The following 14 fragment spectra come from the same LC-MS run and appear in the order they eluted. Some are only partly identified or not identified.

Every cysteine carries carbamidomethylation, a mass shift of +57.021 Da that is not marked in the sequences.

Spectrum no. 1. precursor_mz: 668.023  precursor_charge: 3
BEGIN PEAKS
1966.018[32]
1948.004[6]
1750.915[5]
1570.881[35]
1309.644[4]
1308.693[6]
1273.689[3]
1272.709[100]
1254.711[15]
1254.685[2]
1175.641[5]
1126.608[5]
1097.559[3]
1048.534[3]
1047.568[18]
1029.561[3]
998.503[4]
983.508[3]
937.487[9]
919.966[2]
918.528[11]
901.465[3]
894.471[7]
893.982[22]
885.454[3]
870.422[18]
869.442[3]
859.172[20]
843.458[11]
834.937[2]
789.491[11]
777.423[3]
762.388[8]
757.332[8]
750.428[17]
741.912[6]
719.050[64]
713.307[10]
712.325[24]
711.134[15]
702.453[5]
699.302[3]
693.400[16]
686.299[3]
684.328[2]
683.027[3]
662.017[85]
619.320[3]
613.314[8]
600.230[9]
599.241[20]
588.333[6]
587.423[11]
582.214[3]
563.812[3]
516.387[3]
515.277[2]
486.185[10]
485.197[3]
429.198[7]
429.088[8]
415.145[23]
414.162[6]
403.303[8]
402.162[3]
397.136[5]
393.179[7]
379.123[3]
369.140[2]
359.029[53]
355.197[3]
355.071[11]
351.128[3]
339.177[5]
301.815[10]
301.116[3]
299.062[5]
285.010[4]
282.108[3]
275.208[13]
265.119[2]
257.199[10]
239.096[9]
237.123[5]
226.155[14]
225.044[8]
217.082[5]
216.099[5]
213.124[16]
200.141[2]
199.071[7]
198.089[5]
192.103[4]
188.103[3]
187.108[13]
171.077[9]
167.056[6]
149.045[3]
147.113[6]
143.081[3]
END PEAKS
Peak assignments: no ion series assigned
Peptide call: no peptide assigned

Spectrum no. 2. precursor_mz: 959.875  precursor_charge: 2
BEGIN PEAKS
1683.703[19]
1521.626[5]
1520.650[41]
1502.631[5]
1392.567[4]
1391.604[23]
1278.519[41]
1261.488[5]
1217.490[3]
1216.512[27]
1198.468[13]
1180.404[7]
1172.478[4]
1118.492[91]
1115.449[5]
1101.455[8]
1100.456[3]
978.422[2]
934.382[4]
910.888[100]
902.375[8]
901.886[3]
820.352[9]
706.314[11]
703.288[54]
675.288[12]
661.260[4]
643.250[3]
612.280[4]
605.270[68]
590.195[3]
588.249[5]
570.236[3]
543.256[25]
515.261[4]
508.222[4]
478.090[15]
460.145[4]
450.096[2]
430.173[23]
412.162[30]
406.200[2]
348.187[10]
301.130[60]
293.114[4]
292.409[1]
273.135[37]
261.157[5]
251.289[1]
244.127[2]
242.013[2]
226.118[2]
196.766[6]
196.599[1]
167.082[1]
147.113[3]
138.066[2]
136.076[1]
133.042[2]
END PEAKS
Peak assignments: no ion series assigned
Peptide call: no peptide assigned

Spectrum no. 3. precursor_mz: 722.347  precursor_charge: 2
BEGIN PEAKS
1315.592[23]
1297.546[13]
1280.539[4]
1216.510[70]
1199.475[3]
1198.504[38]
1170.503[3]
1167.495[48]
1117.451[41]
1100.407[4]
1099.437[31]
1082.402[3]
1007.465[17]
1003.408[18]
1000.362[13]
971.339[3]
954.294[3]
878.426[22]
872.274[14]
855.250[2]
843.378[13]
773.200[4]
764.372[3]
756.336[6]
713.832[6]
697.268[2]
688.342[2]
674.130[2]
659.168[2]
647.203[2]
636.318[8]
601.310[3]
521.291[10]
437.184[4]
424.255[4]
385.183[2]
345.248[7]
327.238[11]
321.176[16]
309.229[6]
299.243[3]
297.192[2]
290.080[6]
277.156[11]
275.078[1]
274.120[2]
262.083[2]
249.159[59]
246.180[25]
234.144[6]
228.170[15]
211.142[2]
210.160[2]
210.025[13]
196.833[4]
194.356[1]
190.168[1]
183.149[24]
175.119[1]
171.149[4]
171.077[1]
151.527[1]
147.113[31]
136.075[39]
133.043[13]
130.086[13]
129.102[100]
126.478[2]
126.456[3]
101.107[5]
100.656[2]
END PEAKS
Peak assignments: no ion series assigned
Peptide call: unidentified
Some peaks fit a peptide that may have been co-isolated: YICENQDSISSK, charge 2, m/z 722.32; its peaks: y1 147.113, y2 234.144, b2 277.156, y3 321.176, b3 437.184, y5 521.291, y6 636.318, y8 878.426, y9 1007.465, y10 1167.495

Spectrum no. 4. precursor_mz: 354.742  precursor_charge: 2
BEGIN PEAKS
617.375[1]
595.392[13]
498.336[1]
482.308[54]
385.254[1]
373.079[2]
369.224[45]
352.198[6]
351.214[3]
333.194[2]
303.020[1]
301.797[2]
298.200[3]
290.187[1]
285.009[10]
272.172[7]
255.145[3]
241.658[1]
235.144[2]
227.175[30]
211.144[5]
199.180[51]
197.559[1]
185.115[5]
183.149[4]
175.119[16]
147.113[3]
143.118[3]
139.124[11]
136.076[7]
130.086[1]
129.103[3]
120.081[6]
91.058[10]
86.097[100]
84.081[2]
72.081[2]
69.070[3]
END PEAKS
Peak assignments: no ion series assigned
Peptide call: unidentified

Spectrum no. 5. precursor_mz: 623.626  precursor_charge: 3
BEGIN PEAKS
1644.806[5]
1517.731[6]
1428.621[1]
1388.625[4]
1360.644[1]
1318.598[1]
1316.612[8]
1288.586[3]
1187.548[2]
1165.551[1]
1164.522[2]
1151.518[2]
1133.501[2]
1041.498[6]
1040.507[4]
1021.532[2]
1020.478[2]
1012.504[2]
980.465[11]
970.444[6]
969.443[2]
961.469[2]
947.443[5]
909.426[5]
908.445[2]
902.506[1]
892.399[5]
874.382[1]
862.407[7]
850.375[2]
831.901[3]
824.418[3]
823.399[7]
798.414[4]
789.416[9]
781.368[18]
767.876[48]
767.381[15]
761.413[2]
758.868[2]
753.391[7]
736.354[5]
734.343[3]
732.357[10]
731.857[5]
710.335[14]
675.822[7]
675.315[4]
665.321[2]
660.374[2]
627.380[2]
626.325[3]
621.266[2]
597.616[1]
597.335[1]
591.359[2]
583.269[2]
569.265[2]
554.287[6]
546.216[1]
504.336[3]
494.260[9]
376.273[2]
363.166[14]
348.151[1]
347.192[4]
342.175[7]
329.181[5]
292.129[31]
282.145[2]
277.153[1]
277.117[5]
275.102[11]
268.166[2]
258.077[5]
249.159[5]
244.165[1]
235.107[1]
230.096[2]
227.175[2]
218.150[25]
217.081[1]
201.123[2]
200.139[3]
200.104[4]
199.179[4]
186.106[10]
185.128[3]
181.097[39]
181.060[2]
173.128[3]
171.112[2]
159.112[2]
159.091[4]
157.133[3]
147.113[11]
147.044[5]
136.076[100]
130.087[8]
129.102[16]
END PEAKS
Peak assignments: no ion series assigned
Peptide call: unassigned

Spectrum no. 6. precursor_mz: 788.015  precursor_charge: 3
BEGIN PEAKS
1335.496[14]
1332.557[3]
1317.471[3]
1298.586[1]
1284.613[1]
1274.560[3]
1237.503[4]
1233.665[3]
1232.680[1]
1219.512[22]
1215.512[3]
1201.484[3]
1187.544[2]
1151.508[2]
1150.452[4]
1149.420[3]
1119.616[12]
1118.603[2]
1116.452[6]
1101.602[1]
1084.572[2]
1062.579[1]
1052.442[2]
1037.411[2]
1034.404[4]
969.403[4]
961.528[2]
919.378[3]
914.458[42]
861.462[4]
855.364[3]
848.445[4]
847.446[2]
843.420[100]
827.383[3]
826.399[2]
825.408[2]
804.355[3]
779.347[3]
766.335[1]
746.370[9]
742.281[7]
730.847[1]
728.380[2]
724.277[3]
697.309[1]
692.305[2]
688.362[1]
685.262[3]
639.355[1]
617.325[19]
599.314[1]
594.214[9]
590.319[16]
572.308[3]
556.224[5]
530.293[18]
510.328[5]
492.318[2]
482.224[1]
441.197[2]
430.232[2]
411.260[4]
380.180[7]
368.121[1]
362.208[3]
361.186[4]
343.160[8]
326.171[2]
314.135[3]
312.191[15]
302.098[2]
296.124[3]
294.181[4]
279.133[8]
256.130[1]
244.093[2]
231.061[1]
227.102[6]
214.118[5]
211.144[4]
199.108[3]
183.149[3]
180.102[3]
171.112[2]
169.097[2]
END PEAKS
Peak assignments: no ion series assigned
Peptide call: no confident match

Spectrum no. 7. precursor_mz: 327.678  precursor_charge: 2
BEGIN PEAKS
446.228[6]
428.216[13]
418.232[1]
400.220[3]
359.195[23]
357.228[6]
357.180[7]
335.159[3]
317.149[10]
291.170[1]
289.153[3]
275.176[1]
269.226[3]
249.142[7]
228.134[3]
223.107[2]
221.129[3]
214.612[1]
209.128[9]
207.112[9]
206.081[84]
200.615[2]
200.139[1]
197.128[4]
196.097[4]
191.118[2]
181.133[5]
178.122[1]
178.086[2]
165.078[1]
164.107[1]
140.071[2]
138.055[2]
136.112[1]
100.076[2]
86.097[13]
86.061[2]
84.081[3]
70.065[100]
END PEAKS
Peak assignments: no ion series assigned
Peptide call: unassigned

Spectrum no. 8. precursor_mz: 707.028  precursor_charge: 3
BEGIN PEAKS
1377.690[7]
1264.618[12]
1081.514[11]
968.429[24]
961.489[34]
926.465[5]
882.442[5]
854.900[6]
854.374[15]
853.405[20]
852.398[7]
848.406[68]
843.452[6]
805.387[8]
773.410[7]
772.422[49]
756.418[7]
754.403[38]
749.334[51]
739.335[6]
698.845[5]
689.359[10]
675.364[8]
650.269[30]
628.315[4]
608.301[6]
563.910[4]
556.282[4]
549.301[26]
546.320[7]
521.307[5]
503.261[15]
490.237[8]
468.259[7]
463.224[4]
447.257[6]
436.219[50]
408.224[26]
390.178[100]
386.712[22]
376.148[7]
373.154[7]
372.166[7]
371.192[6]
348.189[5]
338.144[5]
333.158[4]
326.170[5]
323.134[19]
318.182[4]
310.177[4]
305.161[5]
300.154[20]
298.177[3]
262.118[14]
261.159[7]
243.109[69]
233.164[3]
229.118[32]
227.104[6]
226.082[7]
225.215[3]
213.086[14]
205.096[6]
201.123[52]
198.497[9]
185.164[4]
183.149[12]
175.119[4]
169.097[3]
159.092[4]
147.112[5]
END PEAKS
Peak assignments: no ion series assigned
Peptide call: unidentified

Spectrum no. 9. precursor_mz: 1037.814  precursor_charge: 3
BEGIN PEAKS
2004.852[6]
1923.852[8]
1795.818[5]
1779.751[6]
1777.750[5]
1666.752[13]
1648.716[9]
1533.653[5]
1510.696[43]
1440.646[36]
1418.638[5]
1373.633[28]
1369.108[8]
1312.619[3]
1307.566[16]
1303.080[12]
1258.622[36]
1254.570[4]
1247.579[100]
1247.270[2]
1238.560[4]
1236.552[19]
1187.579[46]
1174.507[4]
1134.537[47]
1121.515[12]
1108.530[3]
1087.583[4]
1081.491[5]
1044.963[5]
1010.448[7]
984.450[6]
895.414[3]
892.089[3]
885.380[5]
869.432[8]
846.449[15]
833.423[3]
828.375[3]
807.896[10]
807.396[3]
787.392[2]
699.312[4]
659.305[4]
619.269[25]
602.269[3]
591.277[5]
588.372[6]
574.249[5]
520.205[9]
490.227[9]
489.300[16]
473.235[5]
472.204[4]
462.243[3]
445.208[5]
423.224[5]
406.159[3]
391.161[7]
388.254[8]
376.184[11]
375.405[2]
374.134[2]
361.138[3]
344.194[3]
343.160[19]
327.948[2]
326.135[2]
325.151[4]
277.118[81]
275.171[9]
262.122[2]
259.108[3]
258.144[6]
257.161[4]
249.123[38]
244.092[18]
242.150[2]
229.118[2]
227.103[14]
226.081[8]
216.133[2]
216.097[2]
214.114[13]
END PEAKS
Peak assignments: no ion series assigned
Peptide call: none found
Some peaks fit a peptide that may have been co-isolated: FEVNEPEPVFEEGVHDAPEDEEVTLQK, charge 3, m/z 1038.15; its peaks: y2 275.171, b2 277.118, b3 376.184, y3 388.254, y4 489.300, b4 490.227, y5 588.372, b5 619.269, y10 1187.579, y11 1258.622, y13 1510.696

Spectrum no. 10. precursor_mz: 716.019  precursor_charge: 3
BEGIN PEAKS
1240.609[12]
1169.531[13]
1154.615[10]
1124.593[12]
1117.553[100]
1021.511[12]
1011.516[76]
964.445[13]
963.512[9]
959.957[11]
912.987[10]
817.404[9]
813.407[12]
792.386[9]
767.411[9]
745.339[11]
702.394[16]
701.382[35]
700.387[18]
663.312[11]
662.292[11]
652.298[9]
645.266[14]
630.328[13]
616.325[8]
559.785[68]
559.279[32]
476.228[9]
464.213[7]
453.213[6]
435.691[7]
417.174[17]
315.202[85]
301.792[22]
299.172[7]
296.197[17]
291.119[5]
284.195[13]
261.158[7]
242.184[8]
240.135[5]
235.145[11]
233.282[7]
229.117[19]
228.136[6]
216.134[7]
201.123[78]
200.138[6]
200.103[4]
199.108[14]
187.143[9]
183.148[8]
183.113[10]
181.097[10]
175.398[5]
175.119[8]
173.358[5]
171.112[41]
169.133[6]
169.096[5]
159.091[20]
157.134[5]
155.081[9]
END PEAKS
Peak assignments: no ion series assigned
Peptide call: no reliable match

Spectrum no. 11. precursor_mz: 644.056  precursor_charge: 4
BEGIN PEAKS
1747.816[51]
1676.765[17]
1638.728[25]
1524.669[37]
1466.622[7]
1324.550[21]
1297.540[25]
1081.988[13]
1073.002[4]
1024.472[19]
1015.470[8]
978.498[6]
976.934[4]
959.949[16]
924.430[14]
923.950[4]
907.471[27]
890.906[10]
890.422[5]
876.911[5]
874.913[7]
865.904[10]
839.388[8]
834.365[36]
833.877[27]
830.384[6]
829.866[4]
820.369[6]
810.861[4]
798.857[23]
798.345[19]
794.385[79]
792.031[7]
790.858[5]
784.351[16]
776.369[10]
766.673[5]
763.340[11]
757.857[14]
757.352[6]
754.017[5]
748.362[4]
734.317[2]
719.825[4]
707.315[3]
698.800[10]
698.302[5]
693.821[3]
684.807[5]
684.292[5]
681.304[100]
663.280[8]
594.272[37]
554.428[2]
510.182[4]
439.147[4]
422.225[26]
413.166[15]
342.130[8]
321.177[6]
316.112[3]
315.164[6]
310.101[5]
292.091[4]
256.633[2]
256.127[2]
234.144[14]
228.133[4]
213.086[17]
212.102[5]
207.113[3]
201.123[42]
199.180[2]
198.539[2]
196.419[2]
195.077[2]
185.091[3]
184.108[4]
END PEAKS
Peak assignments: no ion series assigned
Peptide call: none found

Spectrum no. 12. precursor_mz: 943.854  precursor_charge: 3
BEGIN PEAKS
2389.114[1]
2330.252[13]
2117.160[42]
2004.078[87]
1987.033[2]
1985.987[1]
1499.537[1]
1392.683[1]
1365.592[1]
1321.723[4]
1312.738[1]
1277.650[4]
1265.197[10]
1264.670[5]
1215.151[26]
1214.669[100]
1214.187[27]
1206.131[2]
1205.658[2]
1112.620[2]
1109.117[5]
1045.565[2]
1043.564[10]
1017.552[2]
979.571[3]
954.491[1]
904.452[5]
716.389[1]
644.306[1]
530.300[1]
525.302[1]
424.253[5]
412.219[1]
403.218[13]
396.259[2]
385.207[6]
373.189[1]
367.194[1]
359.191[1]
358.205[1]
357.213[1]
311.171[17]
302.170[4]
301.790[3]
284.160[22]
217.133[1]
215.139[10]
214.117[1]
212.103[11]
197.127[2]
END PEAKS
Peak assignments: no ion series assigned
Peptide call: no confident match

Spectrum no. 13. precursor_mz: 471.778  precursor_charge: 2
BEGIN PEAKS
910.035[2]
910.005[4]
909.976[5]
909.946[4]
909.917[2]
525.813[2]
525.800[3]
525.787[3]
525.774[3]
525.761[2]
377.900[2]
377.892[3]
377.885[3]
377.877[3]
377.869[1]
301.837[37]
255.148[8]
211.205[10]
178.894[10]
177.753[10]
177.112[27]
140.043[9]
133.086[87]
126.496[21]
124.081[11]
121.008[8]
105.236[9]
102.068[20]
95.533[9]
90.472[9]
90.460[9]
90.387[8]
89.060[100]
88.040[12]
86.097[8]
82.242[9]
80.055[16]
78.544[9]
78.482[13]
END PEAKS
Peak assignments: no ion series assigned
Peptide call: unidentified

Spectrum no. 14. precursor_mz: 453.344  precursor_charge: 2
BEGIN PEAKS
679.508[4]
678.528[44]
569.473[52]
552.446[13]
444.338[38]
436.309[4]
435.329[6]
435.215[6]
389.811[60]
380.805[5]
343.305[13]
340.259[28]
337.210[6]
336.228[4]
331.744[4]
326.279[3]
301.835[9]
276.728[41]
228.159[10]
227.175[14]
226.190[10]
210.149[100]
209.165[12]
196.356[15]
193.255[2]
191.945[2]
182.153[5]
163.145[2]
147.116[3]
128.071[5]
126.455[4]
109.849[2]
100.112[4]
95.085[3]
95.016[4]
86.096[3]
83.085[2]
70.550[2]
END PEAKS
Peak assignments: no ion series assigned
Peptide call: not identified

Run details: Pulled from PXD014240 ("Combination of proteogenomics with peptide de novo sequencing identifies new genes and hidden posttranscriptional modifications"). The sample was taken from Sordaria macrospora. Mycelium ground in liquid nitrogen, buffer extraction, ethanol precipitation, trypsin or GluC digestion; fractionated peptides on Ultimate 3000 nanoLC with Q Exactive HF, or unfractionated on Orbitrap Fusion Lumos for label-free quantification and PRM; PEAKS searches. Conditions of this sample: strain: R19027 (wild type); genotype: wild type; genome: PRJNA391581; material: mycelium; time: 7 days; medium: BMM liquid medium; method: trypsin digestion, pH 8. The digestion used trypsin.